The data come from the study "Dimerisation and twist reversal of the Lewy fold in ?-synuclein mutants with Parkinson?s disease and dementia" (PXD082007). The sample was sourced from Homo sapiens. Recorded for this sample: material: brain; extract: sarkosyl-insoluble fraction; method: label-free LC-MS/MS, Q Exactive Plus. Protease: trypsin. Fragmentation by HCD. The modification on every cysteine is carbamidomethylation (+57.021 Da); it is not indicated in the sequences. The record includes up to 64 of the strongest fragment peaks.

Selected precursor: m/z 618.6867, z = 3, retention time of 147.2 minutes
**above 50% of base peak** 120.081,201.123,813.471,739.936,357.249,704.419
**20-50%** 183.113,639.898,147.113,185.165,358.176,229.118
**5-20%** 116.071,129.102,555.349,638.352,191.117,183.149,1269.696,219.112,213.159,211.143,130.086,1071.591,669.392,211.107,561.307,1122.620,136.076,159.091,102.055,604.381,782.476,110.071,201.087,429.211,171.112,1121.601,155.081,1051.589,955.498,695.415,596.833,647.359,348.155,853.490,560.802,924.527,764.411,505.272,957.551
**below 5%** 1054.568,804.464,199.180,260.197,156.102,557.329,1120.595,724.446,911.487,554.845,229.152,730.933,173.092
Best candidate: EVFAEAVRAVLNPTPIK
Probability correct: 99%
Modifications: none
Calculated mass: 1853.0411 Da
Error: -1.5 ppm
Intensity explained: 77%
Bond coverage: 12 of 16
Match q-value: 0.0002
Protein match: Rho-related GTP-binding protein RhoG (RHOG, P84095)
Location: 167-183
Measured neutral mass: 1853.038 Da
Order taken from the database: E1-V2, R8-V10, P13-T14
Peak assignments: {"immonium F": 120.081, "a2": 201.123, "y15(2+)": 813.471, "y14(2+)": 739.936, "y3": 357.249, "y13(2+)": 704.419, "y12(2+)": 639.898, "y1": 147.113, "internal-VL-CO": 185.165, "b3-H2O": 358.176, "b2": 229.118, "y1-H2O": 129.102, "y5": 555.349, "internal-FA-CO": 191.117, "internal-PI-CO": 183.149, "internal-FA": 219.112, "internal-VL": 213.159, "internal-PI": 211.143, "y1-NH3": 130.086, "y6": 669.392, "b2-H2O": 211.107, "a1": 102.055, "y11(2+)": 604.381, "y7": 782.476, "internal-AE": 201.087, "b4-H2O": 429.211, "internal-AV": 171.112, "b9-H2O": 955.498, "y13-H2O(2+)": 695.415, "internal-FAE": 348.155, "b10-H2O": 1054.568, "y15-H2O(2+)": 804.464, "y2": 260.197, "y10(2+)": 554.845, "y14-H2O(2+)": 730.933, "internal-AE-CO": 173.092}